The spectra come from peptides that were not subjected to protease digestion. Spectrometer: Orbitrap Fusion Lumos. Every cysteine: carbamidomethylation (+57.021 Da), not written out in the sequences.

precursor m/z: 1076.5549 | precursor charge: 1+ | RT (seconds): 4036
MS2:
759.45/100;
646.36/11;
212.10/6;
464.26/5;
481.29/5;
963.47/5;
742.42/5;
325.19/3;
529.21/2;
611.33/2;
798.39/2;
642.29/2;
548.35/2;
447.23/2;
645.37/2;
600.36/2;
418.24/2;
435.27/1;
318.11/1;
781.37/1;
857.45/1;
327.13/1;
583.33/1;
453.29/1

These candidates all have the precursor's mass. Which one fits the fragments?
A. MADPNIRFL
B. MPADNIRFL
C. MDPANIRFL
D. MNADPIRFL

Option: A; peptide: MADPNIRFL.

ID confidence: very high, 99%
Explained peaks: internal PN = 212.10 | b3 = 318.11 | internal PNI = 325.19 | internal DPN = 327.13 | y3 = 435.27 | internal PNIR = 481.29 | b5 = 529.21 | y4 = 548.35 | b6 = 642.29 | y5-NH3 = 645.37 | y6-NH3 = 742.42 | y6 = 759.45 | b7-NH3 = 781.37 | b7 = 798.39 | y7-NH3 = 857.45